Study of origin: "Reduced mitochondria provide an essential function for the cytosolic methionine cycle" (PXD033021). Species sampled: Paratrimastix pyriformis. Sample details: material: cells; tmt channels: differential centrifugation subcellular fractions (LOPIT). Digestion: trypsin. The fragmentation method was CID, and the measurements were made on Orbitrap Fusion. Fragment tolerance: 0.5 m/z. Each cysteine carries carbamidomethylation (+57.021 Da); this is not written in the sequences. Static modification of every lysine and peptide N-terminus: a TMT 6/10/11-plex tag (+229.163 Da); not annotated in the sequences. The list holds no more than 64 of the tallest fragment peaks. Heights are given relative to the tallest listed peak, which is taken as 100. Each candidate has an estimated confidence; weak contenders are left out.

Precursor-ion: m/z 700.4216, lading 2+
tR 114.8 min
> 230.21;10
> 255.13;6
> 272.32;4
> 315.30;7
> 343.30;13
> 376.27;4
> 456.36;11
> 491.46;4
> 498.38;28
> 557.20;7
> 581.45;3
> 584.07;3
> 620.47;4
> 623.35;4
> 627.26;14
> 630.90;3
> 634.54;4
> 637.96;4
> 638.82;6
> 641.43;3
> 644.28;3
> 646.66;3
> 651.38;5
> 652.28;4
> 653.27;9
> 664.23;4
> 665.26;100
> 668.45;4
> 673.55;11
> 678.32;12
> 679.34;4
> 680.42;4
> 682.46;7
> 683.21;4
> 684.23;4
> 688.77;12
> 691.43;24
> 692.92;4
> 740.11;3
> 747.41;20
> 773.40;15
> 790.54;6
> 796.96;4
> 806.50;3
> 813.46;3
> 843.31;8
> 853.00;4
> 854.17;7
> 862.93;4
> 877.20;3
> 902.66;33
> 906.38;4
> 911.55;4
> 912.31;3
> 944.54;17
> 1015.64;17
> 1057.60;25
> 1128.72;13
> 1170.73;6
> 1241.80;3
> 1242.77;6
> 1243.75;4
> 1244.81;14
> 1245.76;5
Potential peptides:
* LLTSEELLPR (prob. 99%)
PTMs: only the fixed ones | Monoisotopic mass: 1398.8285 Da | Share of listed intensity explained: 36% | Taxon: Paratrimastix pyriformis | Measured neutral mass: 1398.829 Da | Peptide ends: one end was not made by the enzyme | Order not fixed by the main ion series: T3-E5, P9-R10
Explained peaks: y2-NH3 (255.13) | y2 (272.32) | a1 (315.30) | b1 (343.30) | b2 (456.36) | y4 (498.38) | precursor-H2O++ (691.43) | b5 (773.40) | b6 (902.66) | y8 (944.54) | b7 (1015.64) | y9 (1057.60) | b8 (1128.72)